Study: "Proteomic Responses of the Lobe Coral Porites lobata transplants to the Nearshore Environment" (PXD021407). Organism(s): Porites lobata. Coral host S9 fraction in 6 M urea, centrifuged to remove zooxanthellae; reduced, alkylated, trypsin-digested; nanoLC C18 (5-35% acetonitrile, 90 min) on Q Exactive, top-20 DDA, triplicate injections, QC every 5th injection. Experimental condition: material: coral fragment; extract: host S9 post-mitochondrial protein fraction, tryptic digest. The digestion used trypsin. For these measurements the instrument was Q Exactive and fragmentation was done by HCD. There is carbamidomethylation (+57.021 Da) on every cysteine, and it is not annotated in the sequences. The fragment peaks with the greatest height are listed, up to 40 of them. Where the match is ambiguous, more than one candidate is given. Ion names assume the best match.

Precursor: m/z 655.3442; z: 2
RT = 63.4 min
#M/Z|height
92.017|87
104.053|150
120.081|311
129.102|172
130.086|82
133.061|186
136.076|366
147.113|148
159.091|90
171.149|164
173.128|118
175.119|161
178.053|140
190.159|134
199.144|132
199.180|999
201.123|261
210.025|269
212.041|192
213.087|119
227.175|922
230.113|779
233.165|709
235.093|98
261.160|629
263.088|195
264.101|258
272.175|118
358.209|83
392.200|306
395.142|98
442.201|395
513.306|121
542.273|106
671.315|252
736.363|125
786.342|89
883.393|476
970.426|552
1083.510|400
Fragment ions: 175.119 y1 +R, 542.273 y4 +GFY, 671.315 y5 +E, 786.342 y6 +D, 883.393 y7 +P, 442.201 y7²⁺, 970.426 y8 +S, 1083.510 y9 +I, 227.175 b2 +LL, 199.180 a2, 173.128 int. IS-CO, 201.123 int. IS, 213.087 int. PD, 120.081 Imm-F, 136.076 Imm-Y
Proposed peptide: LLISPDEGFYR
Estimated confidence: 99%
Modifications: none | Species: Porites lobata | Neutral mass: 1308.674 Da